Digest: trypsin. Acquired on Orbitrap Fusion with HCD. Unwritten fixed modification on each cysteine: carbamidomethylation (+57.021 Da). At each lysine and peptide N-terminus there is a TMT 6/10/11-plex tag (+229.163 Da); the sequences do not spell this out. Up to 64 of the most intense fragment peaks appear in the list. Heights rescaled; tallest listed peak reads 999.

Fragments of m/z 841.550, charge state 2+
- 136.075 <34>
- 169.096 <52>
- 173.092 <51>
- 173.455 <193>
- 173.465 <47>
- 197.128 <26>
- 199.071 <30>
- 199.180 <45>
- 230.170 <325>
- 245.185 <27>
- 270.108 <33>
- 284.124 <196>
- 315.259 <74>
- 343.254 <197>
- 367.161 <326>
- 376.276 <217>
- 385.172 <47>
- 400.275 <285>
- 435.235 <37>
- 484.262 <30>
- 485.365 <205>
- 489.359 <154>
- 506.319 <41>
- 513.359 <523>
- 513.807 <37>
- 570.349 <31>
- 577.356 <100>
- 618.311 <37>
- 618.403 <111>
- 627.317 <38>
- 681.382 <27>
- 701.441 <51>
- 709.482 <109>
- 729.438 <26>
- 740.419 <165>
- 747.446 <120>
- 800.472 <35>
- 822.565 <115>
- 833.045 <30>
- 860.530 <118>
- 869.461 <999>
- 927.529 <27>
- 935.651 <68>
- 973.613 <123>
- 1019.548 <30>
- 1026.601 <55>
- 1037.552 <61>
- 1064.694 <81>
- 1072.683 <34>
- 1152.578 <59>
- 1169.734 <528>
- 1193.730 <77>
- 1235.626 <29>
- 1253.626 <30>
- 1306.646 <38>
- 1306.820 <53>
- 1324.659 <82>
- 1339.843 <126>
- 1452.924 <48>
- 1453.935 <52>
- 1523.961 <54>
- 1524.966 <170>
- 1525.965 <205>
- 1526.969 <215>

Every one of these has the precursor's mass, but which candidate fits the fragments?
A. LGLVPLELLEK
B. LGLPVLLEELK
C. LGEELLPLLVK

B, LGLPVLLEELK. Matched ions (b and y): 13 for A, 18 for B and 5 for C.

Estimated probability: 0.99
Ions assigned: 376.276 is y1, 489.359 is y2, 618.403 is y3, 747.446 is y4, 860.530 is y5, 973.613 is y6, 1072.683 is y7, 1169.734 is y8, 1339.843 is y10, 343.254 is b1, 400.275 is b2, 513.359 is b3, 709.482 is b5, 822.565 is b6, 935.651 is b7, 1064.694 is b8, 1193.730 is b9, 1306.820 is b10, 729.438 is y4-H2O, 315.259 is a1, 485.365 is a3, 197.128 is int PV, 681.382 is int PVLLEE, 230.170 is cleaved tag